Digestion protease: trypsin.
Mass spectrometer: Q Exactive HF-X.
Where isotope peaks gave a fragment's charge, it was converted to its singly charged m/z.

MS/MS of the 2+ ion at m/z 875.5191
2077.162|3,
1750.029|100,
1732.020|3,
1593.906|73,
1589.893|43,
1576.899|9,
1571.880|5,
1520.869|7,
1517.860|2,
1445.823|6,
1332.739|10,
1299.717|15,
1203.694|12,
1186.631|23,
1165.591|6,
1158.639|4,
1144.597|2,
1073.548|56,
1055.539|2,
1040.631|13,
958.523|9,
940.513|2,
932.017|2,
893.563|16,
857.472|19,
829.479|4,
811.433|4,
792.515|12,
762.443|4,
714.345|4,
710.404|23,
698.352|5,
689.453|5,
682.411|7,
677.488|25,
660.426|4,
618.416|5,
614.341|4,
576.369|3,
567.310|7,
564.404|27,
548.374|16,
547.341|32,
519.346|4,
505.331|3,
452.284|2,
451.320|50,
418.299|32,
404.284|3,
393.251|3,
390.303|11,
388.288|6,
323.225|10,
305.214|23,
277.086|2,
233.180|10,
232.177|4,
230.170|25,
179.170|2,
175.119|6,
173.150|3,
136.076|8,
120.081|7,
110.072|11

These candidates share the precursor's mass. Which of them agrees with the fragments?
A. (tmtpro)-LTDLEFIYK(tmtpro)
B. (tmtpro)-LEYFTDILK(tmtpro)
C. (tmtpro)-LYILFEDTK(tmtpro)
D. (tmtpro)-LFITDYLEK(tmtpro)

Final answer: B, (tmtpro)-LEYFTDILK(tmtpro).

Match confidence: near certain, 99%
Peak identities:
120.081: F immonium
136.076: Y immonium
305.214: cleaved tag
390.303: a1
418.299: b1
451.320: y1
519.346: a2
547.341: b2
564.404: y2
677.488: y3
682.411: a3
710.404: b3
792.515: y4
829.479: a4
857.472: b4
893.563: y5
940.513: b5-18
958.523: b5
1040.631: y6
1055.539: b6-18
1073.548: b6
1158.639: a7
1186.631: b7
1203.694: y7
1299.717: b8
1332.739: y8
1750.029: precursor